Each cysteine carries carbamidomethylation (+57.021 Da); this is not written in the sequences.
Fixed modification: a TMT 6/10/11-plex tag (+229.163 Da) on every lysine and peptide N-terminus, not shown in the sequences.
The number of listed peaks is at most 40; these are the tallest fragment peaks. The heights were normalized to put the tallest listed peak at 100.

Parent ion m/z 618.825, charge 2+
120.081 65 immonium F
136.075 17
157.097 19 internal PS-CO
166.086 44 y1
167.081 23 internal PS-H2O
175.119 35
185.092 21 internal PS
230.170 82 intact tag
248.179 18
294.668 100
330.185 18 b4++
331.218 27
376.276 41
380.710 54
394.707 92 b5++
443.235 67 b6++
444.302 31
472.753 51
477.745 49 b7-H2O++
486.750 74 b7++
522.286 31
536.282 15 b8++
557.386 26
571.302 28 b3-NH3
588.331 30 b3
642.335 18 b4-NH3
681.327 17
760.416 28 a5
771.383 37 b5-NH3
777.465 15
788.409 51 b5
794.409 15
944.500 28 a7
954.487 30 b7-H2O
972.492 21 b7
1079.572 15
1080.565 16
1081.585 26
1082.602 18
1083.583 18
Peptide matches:
1. RSDAEPSVF, probability 99%
Formula: C51[13C]4H86N13[15N]O18
Explained intensity: 60%
Bond coverage: 6 of 8
Protein: IGK protein (IGK, Q05B55)
Protein positions: 133-141
Organism: Bos taurus
Precursor neutral mass: 1235.635 Da
Residues whose order the peaks leave open: R1-D3

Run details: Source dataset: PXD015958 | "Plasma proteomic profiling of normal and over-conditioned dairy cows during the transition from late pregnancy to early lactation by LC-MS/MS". The biological material was derived from Bos taurus. Experimental condition: strain: Holstein; material: blood plasma. Proteins were digested with trypsin. The instrument was Q Exactive Plus.